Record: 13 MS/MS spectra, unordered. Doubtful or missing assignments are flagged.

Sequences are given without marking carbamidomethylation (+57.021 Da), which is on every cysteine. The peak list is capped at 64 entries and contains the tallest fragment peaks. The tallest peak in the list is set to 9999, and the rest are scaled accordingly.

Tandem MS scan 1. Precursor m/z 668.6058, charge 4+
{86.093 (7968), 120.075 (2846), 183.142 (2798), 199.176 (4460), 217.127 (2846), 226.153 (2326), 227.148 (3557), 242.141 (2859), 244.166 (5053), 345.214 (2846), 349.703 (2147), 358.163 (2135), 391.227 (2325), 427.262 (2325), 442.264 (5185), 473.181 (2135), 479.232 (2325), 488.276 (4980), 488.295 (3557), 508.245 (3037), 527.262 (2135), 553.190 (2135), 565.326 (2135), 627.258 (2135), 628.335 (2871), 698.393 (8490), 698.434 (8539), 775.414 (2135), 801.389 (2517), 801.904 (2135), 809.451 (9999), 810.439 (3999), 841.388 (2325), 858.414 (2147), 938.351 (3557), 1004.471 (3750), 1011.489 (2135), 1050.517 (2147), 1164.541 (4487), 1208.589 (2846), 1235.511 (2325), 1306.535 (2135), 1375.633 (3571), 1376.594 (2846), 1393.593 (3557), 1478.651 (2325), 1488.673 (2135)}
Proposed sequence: LLSDYDDWRPSLASLLQPIPFPK
Confidence in the match: 0.60
Alternatives: none of these, 0.40
Annotated peaks:
y(2) 244.166
y(3) 391.227
y(4) 488.295
y(6) 698.434
b(14)-H2O^2 801.389
y(7)-NH3 809.451
b(15)-NH3^2 858.414
b(9) 1164.541

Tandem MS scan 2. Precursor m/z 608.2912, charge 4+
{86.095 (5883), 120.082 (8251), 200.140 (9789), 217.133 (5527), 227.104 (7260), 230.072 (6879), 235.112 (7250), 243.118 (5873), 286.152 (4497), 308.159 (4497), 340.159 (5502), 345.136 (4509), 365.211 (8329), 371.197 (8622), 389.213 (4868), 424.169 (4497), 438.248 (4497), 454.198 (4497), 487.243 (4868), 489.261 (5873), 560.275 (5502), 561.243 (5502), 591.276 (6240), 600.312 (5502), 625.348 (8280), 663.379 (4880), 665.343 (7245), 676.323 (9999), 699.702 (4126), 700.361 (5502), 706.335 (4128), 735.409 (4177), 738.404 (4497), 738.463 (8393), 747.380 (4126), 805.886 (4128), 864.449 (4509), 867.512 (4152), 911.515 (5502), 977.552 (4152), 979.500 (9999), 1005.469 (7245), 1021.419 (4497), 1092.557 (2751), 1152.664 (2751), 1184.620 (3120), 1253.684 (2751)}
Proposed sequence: none found

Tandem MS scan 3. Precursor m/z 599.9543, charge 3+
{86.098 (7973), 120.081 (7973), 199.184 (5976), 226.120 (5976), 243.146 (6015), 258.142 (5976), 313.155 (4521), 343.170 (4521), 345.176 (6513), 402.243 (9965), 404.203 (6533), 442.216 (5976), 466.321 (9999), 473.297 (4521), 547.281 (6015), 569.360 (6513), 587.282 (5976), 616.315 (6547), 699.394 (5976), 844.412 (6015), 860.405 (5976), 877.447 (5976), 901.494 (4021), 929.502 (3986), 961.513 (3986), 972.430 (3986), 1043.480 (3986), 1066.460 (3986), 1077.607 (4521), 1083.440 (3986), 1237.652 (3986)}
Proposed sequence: not identified

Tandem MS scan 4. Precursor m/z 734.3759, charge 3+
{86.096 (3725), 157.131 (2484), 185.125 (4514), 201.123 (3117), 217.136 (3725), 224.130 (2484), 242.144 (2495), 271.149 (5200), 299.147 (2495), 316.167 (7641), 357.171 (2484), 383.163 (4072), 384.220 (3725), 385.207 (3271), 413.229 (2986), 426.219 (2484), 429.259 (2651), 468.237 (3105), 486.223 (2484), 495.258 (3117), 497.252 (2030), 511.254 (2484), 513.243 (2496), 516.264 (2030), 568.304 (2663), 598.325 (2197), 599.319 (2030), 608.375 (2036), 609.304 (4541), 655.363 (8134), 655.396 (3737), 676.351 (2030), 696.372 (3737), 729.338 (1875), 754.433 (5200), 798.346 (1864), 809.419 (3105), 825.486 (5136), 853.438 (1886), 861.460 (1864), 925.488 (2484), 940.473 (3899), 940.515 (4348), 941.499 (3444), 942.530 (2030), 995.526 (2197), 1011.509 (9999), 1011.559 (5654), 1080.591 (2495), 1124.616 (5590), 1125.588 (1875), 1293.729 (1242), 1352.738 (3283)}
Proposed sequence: unidentified

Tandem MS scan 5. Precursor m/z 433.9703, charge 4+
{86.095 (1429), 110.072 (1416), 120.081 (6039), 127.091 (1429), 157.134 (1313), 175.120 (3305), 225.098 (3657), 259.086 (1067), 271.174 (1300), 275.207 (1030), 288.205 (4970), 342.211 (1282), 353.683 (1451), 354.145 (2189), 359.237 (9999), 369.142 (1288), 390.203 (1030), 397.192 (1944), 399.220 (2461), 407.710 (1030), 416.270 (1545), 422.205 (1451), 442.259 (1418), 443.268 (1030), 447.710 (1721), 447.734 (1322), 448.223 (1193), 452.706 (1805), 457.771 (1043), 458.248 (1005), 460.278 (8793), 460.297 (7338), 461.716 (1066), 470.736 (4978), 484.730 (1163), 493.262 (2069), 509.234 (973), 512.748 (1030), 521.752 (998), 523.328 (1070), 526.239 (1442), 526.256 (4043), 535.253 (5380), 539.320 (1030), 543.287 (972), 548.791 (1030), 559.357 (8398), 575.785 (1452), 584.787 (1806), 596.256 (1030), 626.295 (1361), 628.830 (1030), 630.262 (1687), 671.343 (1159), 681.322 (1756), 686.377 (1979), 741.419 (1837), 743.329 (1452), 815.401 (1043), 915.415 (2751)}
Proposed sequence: no confident match

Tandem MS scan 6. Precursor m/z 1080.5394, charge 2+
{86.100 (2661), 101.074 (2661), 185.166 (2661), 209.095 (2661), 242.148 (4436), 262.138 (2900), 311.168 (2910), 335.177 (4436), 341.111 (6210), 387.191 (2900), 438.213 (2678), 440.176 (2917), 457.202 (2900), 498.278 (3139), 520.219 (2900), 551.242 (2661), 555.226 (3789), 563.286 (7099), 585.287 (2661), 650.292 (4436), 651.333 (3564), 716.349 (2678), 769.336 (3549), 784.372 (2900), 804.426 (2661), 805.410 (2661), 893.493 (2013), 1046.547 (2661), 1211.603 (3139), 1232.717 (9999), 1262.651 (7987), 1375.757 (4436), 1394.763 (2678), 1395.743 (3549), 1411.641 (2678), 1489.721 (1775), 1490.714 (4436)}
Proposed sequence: unidentified

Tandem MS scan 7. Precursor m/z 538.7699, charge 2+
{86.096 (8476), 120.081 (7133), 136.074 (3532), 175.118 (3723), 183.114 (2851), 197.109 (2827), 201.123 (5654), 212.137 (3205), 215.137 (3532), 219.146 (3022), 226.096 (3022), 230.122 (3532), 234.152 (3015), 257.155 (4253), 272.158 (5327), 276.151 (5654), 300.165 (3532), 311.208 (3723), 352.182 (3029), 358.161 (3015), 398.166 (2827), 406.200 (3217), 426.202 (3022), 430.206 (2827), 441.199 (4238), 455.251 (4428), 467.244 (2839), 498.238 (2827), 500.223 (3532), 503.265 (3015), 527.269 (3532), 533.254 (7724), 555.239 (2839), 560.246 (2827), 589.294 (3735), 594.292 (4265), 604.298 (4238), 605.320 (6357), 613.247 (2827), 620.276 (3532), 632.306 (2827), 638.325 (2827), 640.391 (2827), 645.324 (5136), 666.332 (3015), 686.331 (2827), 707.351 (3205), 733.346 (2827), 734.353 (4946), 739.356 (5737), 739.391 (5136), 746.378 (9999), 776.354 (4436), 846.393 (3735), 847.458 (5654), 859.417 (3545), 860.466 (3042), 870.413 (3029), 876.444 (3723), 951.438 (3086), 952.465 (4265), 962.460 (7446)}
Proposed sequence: MLVETAQER
Confidence in the match: 0.70
Alternatives: none of these, 0.30
Annotated peaks:
L/I immonium 86.096
y(1) 175.118
y(4) 503.265
y(5) 604.298
b(6) 645.324
y(6) 733.346

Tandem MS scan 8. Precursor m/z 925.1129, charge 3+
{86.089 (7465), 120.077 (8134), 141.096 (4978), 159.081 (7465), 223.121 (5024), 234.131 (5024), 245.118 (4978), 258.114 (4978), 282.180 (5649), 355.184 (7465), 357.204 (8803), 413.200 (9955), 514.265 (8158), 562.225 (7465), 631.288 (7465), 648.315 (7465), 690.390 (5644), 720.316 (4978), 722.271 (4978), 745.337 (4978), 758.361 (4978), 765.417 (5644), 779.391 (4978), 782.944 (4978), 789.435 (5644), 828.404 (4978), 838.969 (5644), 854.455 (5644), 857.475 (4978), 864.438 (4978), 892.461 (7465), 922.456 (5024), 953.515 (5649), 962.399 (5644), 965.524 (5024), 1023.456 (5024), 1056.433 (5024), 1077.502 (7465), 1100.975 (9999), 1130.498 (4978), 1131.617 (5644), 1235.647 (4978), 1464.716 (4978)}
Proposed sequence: no reliable match

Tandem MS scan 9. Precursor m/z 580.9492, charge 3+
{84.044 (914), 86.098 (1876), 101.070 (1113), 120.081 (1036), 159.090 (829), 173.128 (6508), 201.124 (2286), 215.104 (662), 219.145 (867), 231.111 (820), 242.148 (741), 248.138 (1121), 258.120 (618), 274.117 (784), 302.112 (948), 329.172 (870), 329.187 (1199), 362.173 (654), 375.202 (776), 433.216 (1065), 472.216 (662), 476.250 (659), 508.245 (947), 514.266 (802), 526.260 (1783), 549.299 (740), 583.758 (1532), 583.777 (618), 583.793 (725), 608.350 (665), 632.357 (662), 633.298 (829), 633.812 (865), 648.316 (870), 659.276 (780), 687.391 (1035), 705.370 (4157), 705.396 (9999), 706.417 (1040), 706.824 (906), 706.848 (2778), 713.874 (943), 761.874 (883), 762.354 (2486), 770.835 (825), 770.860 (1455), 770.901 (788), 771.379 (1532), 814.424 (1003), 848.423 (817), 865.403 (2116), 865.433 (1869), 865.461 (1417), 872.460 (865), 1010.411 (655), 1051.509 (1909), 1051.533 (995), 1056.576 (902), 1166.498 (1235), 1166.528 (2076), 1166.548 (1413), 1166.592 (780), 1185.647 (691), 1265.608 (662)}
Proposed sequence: none found

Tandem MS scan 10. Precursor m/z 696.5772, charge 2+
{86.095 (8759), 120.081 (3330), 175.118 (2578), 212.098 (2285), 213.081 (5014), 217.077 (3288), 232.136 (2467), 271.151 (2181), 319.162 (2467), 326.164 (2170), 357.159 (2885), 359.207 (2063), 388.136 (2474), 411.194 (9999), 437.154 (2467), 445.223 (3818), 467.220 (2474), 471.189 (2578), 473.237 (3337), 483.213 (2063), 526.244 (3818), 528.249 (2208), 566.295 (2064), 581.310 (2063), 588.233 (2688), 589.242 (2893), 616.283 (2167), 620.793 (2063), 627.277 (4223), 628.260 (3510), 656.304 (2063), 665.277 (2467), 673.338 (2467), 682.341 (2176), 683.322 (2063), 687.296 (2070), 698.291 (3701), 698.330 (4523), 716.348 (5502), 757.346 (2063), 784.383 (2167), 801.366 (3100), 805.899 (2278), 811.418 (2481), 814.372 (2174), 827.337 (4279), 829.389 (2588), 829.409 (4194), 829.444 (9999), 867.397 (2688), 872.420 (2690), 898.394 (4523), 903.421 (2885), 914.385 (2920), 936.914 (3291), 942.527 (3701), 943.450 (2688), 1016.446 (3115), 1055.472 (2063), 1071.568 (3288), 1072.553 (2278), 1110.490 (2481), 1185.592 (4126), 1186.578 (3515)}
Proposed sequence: unidentified

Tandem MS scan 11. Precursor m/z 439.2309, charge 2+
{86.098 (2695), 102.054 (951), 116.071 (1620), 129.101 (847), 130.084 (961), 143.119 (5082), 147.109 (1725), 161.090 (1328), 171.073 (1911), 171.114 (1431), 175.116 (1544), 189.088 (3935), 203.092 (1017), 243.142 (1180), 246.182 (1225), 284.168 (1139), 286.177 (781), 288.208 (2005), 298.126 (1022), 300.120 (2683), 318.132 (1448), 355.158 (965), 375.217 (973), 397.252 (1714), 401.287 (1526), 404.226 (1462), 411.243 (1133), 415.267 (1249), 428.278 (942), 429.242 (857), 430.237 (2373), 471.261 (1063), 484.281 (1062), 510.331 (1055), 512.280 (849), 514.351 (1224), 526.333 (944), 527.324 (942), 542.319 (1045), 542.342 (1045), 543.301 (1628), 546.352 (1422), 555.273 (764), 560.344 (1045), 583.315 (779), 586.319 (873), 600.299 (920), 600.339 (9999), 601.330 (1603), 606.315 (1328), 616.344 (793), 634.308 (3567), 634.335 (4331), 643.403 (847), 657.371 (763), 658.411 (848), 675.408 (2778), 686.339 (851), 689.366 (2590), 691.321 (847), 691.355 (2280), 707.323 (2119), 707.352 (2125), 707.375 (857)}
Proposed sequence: unassigned

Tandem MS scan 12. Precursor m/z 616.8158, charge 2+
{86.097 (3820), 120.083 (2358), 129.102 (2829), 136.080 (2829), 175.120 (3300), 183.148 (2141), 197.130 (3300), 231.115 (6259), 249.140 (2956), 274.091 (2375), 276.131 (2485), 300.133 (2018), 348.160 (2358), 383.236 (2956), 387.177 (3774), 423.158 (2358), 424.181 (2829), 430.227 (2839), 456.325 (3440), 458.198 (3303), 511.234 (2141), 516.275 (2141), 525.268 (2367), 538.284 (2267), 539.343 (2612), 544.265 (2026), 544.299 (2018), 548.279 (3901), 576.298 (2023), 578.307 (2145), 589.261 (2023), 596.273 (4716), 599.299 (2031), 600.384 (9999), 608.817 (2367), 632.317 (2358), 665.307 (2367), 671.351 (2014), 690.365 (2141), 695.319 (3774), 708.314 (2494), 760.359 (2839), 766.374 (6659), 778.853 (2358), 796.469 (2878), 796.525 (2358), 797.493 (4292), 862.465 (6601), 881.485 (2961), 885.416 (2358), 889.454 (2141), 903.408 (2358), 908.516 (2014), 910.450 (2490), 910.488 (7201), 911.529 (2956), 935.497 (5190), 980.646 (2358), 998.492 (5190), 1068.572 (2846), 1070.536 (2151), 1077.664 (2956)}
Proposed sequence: not identified

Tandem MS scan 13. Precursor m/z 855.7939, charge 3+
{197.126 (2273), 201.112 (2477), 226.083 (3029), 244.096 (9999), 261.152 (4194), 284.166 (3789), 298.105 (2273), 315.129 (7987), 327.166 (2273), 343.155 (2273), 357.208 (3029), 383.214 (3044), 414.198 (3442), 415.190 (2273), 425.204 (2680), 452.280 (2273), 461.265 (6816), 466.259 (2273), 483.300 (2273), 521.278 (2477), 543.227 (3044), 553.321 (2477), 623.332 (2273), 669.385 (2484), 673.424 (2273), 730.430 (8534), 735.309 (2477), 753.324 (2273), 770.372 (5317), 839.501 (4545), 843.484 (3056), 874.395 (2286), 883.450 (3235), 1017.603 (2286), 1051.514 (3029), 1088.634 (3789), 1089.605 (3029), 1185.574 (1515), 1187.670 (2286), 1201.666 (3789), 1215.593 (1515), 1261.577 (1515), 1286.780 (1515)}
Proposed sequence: no reliable match

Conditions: Sample species: Homo sapiens. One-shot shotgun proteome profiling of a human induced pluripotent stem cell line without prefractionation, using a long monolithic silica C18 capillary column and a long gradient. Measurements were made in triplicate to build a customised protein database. Proteins were digested with trypsin. Instrument = TripleTOF 5600.